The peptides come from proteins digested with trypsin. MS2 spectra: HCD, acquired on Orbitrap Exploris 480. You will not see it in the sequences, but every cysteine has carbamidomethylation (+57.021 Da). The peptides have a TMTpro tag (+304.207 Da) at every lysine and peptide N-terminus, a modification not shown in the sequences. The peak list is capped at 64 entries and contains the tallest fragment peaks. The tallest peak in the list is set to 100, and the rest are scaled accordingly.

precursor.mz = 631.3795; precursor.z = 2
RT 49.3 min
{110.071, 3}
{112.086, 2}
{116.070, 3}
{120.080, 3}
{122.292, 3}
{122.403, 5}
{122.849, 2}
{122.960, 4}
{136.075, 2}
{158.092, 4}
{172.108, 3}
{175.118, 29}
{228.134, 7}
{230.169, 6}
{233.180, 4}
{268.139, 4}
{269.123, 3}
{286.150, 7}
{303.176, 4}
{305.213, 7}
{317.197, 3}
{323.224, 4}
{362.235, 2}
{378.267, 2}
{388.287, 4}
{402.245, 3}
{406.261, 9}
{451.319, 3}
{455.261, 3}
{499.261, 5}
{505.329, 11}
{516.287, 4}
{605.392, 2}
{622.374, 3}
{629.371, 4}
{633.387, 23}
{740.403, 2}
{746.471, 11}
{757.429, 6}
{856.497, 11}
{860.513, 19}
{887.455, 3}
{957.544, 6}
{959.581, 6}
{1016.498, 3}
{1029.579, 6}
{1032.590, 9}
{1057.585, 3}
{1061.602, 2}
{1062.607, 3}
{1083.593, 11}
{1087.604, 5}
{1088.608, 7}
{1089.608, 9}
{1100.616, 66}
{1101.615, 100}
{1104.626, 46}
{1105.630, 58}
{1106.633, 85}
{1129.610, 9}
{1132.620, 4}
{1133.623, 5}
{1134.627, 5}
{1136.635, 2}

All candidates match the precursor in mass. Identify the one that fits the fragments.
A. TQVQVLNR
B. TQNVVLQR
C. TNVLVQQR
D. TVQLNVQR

Answer: D
Tally of matched b and y ions: 7 for A, 5 for B, 5 for C and 13 for D.

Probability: 99%
Fragment matches: 112.086 [imm R-NH3], 158.092 [y1-NH3], 175.118 [y1], 286.150 [y2-NH3], 303.176 [y2], 305.213 [intact tag], 378.267 [a1], 402.245 [y3], 406.261 [b1], 455.261 [internal VQLN], 499.261 [y4-NH3], 505.329 [b2], 516.287 [y4], 605.392 [a3], 622.374 [p-H2O++], 629.371 [y5], 633.387 [b3], 740.403 [y6-NH3], 746.471 [b4], 757.429 [y6], 856.497 [y7], 860.513 [b5], 959.581 [b6]